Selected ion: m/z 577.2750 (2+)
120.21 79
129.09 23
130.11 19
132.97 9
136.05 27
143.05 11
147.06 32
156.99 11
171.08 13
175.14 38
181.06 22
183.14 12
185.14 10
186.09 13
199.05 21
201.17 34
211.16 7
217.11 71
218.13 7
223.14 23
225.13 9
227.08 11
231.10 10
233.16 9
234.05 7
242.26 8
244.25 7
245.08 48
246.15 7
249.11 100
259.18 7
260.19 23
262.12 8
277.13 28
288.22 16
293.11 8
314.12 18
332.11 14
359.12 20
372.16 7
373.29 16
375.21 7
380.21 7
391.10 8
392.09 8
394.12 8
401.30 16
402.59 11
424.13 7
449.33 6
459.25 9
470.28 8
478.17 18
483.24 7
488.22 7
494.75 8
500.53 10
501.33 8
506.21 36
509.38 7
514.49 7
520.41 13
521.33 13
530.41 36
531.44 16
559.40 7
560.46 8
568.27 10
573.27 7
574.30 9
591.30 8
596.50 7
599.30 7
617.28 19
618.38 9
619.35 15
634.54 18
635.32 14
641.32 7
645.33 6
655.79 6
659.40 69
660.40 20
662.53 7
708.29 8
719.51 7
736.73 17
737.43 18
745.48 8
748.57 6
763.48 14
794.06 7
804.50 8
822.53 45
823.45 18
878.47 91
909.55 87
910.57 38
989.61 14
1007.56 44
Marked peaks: immonium Y 136.05; y(1) 175.14; a(2) 217.11; b(2)-H2O 227.08; b(2) 245.08; y(2) 288.22; b(3)-H2O 314.12; b(3) 332.11; y(3) 401.30; y(4) 530.41; y(4) iso1 531.44; prec-H2O 2+ 568.27; y(5)-H2O 641.32; y(5) 659.40; y(5) iso1 660.40; y(6)-H2O 804.50; y(6) 822.53; y(6) iso1 823.45; y(7) 909.55; y(7) iso1 910.57
Proposed sequence: DESYEELLR
ID confidence: 99%
Molecular formula: C49H76N12O20
Calculated mass: 1152.5299 Da
Precursor error: +4.8 ppm
Intensity explained: 34%
From protein: Titin (TTN, Q8WZ42)
Location: 2024-2032
Protein's organism: Homo sapiens

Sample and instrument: Biological source: Homo sapiens. The sample: material: endomyocardial biopsy, amyloid-rich microdissected area; clinical group: cardiac amyloidosis; extract: S-Trap tryptic digest. The digesting enzyme was trypsin. The fragmentation method was HCD, and the measurements were made on Orbitrap Fusion. Fragment tolerance: 0.5 m/z.